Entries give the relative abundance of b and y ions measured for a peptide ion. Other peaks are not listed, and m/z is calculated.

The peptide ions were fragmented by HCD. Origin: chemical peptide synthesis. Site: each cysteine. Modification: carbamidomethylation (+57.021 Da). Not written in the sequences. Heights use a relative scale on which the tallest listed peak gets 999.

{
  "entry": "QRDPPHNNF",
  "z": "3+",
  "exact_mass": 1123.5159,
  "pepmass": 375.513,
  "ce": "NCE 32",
  "mzs": [166.086,200.601,249.127,285.167,297.653,366.183,400.194,423.204,480.226,497.247,594.299,731.358],
  "intensities": [200,60,90,60,60,310,999,280,190,280,50,60],
  "ann": ["y1","b3++","b4++","b2","b5++","b6++","b3","b7++","b8++","b4","b5","b6"]
}

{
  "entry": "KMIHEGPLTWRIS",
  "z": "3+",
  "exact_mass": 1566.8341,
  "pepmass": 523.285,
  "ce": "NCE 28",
  "mzs": [106.050,110.071,219.134,255.646,260.143,281.161,320.168,331.685,348.679,373.227,375.235,397.205,436.753,453.747,465.264,504.271,510.286,529.785,561.314,598.315,639.328,654.857,662.362,675.361,696.350,720.377,731.903,775.446,793.403,872.499,906.487,929.520,1058.563],
  "intensities": [40,50,20,70,30,10,100,100,230,30,100,260,310,290,90,120,220,30,519,250,80,150,999,40,200,380,30,230,20,180,40,150,60],
  "ann": ["y1","imm(H)","y2","b4++","b2","y4++","b5++","y5++","b6++","b3","y3","b7++","y7++","b8++","y8++","b9++","b4","y9++","y4","y10++","b5","y11++","y5","b11++","b6","y12++","b12++","y6","b7","y7","b8","y8","y9"]
}

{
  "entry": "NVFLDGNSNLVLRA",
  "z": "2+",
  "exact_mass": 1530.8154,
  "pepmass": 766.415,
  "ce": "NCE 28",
  "mzs": [214.119,246.156,359.240,361.187,458.309,474.271,529.783,571.393,586.325,589.298,659.859,685.436,721.891,772.468,886.510,943.532,1058.559,1171.643,1173.590,1318.711],
  "intensities": [659,170,220,759,170,70,30,60,40,50,270,80,40,150,100,480,999,639,50,559],
  "ann": ["b2","y2","y3","b3","y4","b4","y10++","y5","y11++","b5","y12++","y6","b13++","y7","y8","y9","y10","y11","b11","y12"]
}

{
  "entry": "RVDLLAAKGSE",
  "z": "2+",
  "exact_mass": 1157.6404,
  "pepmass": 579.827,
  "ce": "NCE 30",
  "mzs": [148.060,235.092,256.177,292.114,334.708,370.227,371.204,420.209,434.274,462.785,484.288,491.246,506.301,562.283,597.372,668.409,675.367,739.446,788.451,867.541,903.478,924.562],
  "intensities": [150,90,20,80,50,20,250,340,50,380,100,160,430,120,270,529,20,999,70,250,10,30],
  "ann": ["y1","y2","b2","y3","b6++","b7++","b3","y4","b8++","b9++","b4","y5","b10++","y6","b5","b6","y7","b7","y8","b8","y9","b9"]
}

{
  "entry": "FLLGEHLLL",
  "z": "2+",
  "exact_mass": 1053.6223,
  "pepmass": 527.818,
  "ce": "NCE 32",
  "mzs": [132.102,245.186,261.160,495.329,681.393,697.367,794.477,810.451,907.561],
  "intensities": [557,371,999,257,200,257,799,757,214],
  "ann": ["y1","y2","b2","y4","y6","b6","y7","b7","y8"]
}

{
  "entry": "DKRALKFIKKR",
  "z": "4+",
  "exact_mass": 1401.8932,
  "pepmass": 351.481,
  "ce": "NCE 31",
  "mzs": [175.119,200.619,216.158,272.700,292.679,303.214,346.234,356.727,367.569,387.264,400.230,410.282,429.963,430.261,431.309,466.824,471.267,486.803,502.342,544.393,580.393,584.352,691.461,712.446,859.515],
  "intensities": [549,60,90,90,40,969,240,180,100,310,40,240,300,190,999,60,40,50,90,290,40,90,190,100,40],
  "ann": ["y1","b3++","y3++","y4++","b5++","y2","y5++","b6++","b9+++","y9+++","b3","y6++","y10+++","b7++","y3","y7++","b4","b8++","y8++","y4","y9++","b5","y5","b6","b7"]
}

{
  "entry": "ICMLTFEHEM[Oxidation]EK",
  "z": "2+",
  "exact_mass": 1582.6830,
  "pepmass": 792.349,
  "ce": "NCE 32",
  "mzs": [147.113,274.122,276.155,405.162,423.191,518.247,533.729,552.233,590.271,619.294,655.791,689.292,735.807,818.335,965.403,1032.464,1066.451,1161.507,1179.535,1310.576,1437.585,1470.606],
  "intensities": [60,999,30,509,100,40,40,100,60,20,70,220,180,150,210,20,410,80,230,230,30,30],
  "ann": ["y1","b2","y2","b3","y3","b4","y8++","y4","y9++","b5","y10++","y5","y11++","y6","y7","b8","y8","b9","y9","y10","b11","y11"]
}

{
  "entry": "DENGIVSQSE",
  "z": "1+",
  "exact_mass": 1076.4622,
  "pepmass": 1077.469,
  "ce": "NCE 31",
  "mzs": [235.092,245.077,359.120,363.151,416.141,450.183,529.225,549.251,628.294],
  "intensities": [40,130,110,80,999,70,420,110,120],
  "ann": ["y2","b2","b3","y3","b4","y4","b5","y5","b6"]
}

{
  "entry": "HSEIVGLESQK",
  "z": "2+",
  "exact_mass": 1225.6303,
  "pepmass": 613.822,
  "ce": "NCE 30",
  "mzs": [147.113,225.098,275.171,354.141,362.203,368.703,433.224,467.225,476.740,491.246,566.293,623.315,661.352,736.399,760.420,865.441,873.504,952.473,1002.547,1080.532,1089.579],
  "intensities": [384,845,115,282,474,64,26,384,26,205,346,218,563,269,512,269,307,141,615,102,999],
  "ann": ["y1","b2","y2","b3","y3","b7++","b8++","b4","b9++","y4","b5","b6","y6","b7","y7","b8","y8","b9","y9","b10","y10"]
}

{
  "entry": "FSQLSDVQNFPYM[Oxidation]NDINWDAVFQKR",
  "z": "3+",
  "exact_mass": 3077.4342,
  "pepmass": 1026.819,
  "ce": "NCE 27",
  "mzs": [175.119,235.108,303.214,363.166,374.727,431.272,432.240,476.250,525.280,563.282,578.341,582.301,638.844,677.409,678.309,696.357,748.446,753.378,777.378,826.896,863.473,905.436,908.428,956.954,1019.479,1030.488,1049.553,1087.510,1151.539,1163.596,1166.548,1201.073,1258.587,1276.680,1302.103,1358.645,1391.707,1422.674,1505.750,1652.785,1815.848,1912.901],
  "intensities": [140,90,70,420,40,80,30,200,50,60,270,80,50,100,110,40,280,40,130,90,200,50,70,999,60,420,150,300,280,250,100,210,180,140,529,190,50,20,70,20,10,80],
  "ann": ["y1","b2","y2","b3","y6++","y3","y7++","b4","y8++","b5","y4","y9++","y10++","y5","b6","y11++","y6","y12++","b7","y13++","y7","b8","y14++","y15++","b9","y16++","y8","y17++","y18++","y9","b10","y19++","y20++","y10","y21++","y22++","y11","y23++","y12","y13","y14","y15"]
}

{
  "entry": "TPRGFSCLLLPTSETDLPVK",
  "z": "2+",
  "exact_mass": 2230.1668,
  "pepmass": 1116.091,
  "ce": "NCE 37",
  "mzs": [147.113,199.108,246.181,343.234,355.209,412.230,456.318,559.299,571.345,573.310,646.331,672.393,806.361,888.467,919.445,989.515,1032.530,1086.568,1145.614,1199.652,1343.714,1559.789,1660.836,1775.863,1888.947],
  "intensities": [380,50,190,999,40,10,290,20,50,20,10,50,50,30,120,40,300,170,599,30,30,40,30,280,40],
  "ann": ["y1","b2","y2","y3","b3","b4","y4","b5","y5","b10++","b6","y6","b7","y8","b8","y9","b9","y10","b10","y11","b12","b14","b15","b16","b17"]
}

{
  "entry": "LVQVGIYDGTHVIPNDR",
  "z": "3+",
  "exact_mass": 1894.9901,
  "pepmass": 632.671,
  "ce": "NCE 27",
  "mzs": [175.119,213.160,341.218,425.730,440.287,501.242,504.765,562.278,614.326,643.810,700.352,713.394,728.863,778.397,842.426,850.453,891.960,1008.522,1123.549,1183.611,1286.612],
  "intensities": [40,220,410,40,70,370,110,140,160,420,90,70,999,569,360,60,30,50,30,40,40],
  "ann": ["y1","b2","b3","y7++","b4","y4","y9++","y10++","y5","y11++","y12++","y6","y13++","y14++","y15++","y7","y16++","y9","y10","b11","y11"]
}

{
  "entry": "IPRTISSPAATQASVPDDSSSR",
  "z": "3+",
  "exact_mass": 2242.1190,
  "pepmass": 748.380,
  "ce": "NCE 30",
  "mzs": [382.164,426.751,431.699,436.215,462.269,468.293,497.788,548.311,551.242,581.377,612.341,647.859,666.269,668.409,755.441,763.322,862.390,923.531,949.422,994.568,1020.459,1095.616,1148.518,1223.674,1249.566,1381.743,1480.812],
  "intensities": [130,30,10,80,60,10,60,80,110,20,60,100,40,30,120,999,110,140,360,190,240,80,50,20,20,10,20],
  "ann": ["y7++","b8++","y8++","y4","b9++","b4","b10++","b11++","y5","b5","b12++","b13++","y6","b6","b7","y7","y8","b9","y9","b10","y10","b11","y11","b12","y12","b14","b15"]
}